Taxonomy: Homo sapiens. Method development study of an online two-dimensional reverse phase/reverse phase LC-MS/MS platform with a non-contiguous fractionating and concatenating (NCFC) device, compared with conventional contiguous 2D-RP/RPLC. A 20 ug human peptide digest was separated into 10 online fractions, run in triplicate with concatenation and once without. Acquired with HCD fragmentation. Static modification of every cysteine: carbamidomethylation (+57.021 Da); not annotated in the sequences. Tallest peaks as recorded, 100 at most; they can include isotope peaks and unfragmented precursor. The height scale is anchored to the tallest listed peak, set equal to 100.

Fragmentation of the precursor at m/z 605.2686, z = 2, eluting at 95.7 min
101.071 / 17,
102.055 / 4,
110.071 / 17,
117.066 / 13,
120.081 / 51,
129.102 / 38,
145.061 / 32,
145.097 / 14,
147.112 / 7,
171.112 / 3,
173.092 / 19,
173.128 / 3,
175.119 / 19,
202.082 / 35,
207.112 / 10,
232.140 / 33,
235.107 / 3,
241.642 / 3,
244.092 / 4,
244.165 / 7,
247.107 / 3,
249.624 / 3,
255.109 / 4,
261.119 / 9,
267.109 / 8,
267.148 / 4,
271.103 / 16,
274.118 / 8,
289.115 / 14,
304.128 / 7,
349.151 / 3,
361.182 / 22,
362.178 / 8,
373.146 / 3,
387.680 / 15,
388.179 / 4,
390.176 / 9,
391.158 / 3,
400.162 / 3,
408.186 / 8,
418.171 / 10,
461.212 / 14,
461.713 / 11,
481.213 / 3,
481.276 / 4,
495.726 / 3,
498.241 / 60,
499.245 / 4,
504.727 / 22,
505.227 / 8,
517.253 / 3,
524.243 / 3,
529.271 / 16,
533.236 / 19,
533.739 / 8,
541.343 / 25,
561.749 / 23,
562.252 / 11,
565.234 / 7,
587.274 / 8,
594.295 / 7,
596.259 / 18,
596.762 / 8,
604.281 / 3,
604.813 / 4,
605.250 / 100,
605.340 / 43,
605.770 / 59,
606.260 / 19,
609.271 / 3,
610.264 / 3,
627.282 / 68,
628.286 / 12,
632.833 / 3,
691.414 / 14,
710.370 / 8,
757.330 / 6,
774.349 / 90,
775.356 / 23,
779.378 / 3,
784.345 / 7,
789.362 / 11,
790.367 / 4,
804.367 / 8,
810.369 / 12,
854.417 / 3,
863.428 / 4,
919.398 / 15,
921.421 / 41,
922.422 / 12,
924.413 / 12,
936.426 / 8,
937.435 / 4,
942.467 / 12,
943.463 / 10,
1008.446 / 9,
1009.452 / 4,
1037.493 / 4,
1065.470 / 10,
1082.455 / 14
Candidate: SGGSFFEHEGR [99%]
Elemental formula: C52H72N16O18; Monoisotopic mass: 1208.5210 Da; Precursor mass error: +1.3 ppm; Intensity explained: 56%; From protein: Transforming growth factor beta-1-induced transcript 1 protein (TGFB1I1, O43294); Protein positions: 380-390; Protein's organism: Homo sapiens; Precursor neutral mass: 1208.523 Da; Stretches of unproven order: none
Peak identities: [(102.055, "imm. E"), (110.071, "imm. H"), (117.066, "a2+"), (120.081, "imm. F"), (145.061, "b2+"), (175.119, "y1+"), (202.082, "b3+"), (207.112, "SF-CO internal"), (232.140, "y2+"), (235.107, "SF internal"), (261.119, "a4+"), (267.109, "EH internal"), (271.103, "b4-H2O+"), (289.115, "b4+"), (349.151, "GGSF internal"), (361.182, "y3+"), (387.680, "y6++"), (388.179, "y6++ M+1"), (418.171, "b5-H2O+"), (461.212, "y7++"), (461.713, "y7++ M+1"), (481.213, "y4-NH3+"), (495.726, "y8-H2O++"), (498.241, "y4+"), (499.245, "y4+ M+1"), (504.727, "y8++"), (505.227, "y8++ M+1"), (533.236, "y9++"), (533.739, "y9++ M+1"), (561.749, "y10++"), (562.252, "y10++ M+1"), (565.234, "b6-H2O+"), (596.259, "precursor-H2O++"), (596.762, "precursor-H2O++ M+1"), (609.271, "y5-H2O+"), (610.264, "y5-NH3+"), (627.282, "y5+"), (628.286, "y5+ M+1"), (757.330, "y6-NH3+"), (774.349, "y6+"), (775.356, "y6+ M+1"), (921.421, "y7+"), (922.422, "y7+ M+1"), (1008.446, "y8+"), (1009.452, "y8+ M+1"), (1065.470, "y9+")]